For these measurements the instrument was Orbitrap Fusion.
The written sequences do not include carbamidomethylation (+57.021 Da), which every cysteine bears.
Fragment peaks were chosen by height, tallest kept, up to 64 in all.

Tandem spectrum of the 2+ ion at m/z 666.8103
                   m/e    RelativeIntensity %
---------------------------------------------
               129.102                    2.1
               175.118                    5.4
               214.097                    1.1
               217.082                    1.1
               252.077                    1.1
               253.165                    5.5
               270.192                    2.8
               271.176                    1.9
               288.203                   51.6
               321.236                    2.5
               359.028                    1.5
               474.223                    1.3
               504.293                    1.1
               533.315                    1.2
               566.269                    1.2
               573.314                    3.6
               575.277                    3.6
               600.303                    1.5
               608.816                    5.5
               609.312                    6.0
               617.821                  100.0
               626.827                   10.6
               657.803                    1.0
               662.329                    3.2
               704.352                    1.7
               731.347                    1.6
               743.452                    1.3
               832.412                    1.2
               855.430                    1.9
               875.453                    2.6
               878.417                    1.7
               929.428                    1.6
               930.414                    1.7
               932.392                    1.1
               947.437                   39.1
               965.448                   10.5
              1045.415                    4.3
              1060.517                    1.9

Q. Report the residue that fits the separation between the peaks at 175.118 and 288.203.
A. The residue mass of leucine or isoleucine (L/I) is 113.084, which matches the gap of 113.085.

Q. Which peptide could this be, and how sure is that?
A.
1. LRSFS[Phospho]MQDLR (near certain, 98%)

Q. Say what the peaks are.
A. y1 at 175.118, b2-NH3 at 253.165, b2 at 270.192, y2-NH3 at 271.176, y2 at 288.203, b8-H3PO4²⁺ at 474.223, b4 at 504.293, b5-H3PO4 at 573.314, parent-H3PO4²⁺ at 617.821, parent-H2O²⁺ at 657.803, y5 at 662.329, b6-H3PO4 at 704.352, y6-H3PO4 at 731.347, b7-H3PO4 at 832.412, y7-H3PO4 at 878.417, b8-H3PO4 at 947.437, y8-H3PO4 at 965.448, b8 at 1045.415, b9-H3PO4 at 1060.517

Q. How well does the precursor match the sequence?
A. +0.2 ppm, based on a calculated m/z of 666.8101.